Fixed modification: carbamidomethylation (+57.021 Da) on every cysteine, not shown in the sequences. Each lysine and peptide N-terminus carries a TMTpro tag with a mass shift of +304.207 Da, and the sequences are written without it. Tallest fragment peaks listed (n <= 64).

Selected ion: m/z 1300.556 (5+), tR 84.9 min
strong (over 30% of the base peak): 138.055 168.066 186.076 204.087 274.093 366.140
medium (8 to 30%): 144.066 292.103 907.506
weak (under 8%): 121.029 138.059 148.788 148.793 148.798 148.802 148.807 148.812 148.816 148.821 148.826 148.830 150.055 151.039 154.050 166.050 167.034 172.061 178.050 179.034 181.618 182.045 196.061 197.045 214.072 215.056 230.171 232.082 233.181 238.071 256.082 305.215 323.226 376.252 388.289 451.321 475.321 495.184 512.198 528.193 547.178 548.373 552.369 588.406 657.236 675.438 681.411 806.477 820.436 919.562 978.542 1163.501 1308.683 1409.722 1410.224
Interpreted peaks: nothing assigned
First choice: unidentified
Measured neutral mass: 6497.744 Da

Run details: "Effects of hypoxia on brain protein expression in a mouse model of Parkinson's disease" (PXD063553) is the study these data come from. The sample under study is from Mus musculus. Experimental condition: strain: C57BL/6J; material: substantia nigra; extract: phosphopeptide enrichment (Fe-NTA); method: TMTpro multiplex, Orbitrap LC-MS/MS; mixed conditions: alpha-synuclein monomer or preformed fibril injection, normoxia (21% oxygen) or hypoxia (11% oxygen). Proteolytic enzyme: trypsin. Which fragmentation method? HCD.